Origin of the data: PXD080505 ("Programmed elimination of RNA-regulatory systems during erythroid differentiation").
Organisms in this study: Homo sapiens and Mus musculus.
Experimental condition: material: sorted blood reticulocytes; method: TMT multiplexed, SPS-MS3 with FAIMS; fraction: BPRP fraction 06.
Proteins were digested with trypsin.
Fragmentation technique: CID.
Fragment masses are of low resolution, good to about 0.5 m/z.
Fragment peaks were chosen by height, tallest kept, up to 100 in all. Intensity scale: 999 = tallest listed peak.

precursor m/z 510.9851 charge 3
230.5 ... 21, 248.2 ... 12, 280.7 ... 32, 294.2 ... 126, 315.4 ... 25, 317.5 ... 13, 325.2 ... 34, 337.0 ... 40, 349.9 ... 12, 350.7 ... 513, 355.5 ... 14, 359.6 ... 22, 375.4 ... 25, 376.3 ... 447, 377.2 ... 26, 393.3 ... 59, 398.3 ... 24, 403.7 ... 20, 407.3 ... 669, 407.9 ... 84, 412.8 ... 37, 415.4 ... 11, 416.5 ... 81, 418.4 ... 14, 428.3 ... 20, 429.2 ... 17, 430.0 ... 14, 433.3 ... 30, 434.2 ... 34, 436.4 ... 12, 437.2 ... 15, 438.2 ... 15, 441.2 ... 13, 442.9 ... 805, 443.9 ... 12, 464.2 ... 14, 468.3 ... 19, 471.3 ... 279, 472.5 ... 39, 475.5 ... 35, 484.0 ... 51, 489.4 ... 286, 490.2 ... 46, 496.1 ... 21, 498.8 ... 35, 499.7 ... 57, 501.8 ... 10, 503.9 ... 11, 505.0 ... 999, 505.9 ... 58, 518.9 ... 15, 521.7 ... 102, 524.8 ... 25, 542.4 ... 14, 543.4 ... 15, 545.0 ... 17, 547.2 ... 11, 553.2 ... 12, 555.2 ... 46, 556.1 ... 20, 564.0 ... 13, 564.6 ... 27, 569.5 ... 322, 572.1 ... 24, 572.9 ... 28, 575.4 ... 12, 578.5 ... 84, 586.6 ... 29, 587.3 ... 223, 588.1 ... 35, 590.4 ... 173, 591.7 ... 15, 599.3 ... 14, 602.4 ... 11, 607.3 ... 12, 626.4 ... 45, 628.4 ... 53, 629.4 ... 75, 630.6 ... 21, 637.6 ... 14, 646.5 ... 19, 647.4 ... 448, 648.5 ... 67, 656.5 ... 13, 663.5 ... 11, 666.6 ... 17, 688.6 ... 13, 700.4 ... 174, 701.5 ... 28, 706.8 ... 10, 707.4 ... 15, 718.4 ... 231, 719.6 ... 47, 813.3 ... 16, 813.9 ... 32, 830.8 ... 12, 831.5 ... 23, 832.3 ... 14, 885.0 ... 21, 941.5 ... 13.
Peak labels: 376.3 is y1, 489.4 is y2, 590.4 is y3, 647.4 is y4, 718.4 is y5, 831.5 is y6, 416.5 is y6^2, 393.3 is b1, 587.3 is b3, 294.2 is b3^2, 700.4 is b4, 350.7 is b4^2, 407.3 is b5^2, 442.9 is b6^2, 521.7 is b8^2, 578.5 is b9^2, 629.4 is y4-H2O, 471.3 is b7^2 or y2-H2O, 505.0 is precursor-H2O^3, 377.2 is y1 13C, 490.2 is y2 13C, 588.1 is b3 13C, 630.6 is y4-H2O 13C, 648.5 is y4 13C, 832.3 is y6 13C
Proposed sequence: [+229.1629]-YGHILAGTIK[+229.1629]
Confidence: almost certain
Mods: a TMT 6/10/11-plex tag on the N-terminus and a TMT 6/10/11-plex tag on K10 | Molecular formula: C66[13C]8H121N15[15N]2O17 | Calculated mass: 1529.9335 Da | Precursor neutral mass: 1529.933 Da | Specificity: one end was not made by the enzyme | Residues the ladder does not order: G2-H3